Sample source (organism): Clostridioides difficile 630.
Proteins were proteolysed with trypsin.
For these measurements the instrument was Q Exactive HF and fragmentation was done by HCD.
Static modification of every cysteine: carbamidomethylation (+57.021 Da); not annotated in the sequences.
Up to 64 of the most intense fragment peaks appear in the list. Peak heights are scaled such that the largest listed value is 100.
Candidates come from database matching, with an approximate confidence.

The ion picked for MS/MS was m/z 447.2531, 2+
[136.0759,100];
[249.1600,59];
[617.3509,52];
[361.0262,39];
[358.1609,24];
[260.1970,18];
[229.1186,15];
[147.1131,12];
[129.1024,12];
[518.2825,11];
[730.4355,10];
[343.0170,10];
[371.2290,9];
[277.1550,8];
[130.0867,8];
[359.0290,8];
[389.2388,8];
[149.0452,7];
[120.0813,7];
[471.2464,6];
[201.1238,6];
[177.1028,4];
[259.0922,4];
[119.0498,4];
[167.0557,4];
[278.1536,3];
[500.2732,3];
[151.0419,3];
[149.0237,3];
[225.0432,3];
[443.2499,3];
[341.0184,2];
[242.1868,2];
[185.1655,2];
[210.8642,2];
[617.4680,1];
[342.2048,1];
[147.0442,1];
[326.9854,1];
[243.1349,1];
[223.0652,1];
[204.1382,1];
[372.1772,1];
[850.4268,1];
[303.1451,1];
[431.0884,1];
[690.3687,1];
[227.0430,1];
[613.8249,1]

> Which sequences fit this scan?
YIVEELK
Estimated confidence: 99%
Next best: nothing close

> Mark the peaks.
147.1131 (y1) | 260.1970 (y2) | 389.2388 (y3) | 518.2825 (y4) | 617.3509 (y5) | 730.4355 (y6) | 277.1550 (b2) | 129.1024 (y1-H2O) | 130.0867 (y1-NH3) | 242.1868 (y2-H2O) | 371.2290 (y3-H2O) | 500.2732 (y4-H2O) | 249.1600 (a2) | 201.1238 (internal VE-CO) | 229.1186 (internal VE) | 243.1349 (internal EL) | 259.0922 (internal EE) | 342.2048 (internal IVE) | 358.1609 (internal VEE) | 372.1772 (internal EEL) | 471.2464 (internal IVEE) | 136.0759 (imm(Y))

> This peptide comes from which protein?
Peptidase T (pepT, Q18AP6), residues 38 to 44 (not unique: other genes encoding it, 1).

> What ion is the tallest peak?
mz=136.0759; ion=imm(Y); description=the immonium ion of tyrosine

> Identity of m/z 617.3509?
The peak at m/z 617.3509 is assigned to y5, which represents the last 5 residues (VEELK), charge 1+.

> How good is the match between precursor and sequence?
Against the calculated m/z of 447.2526, the error is +1.2 ppm.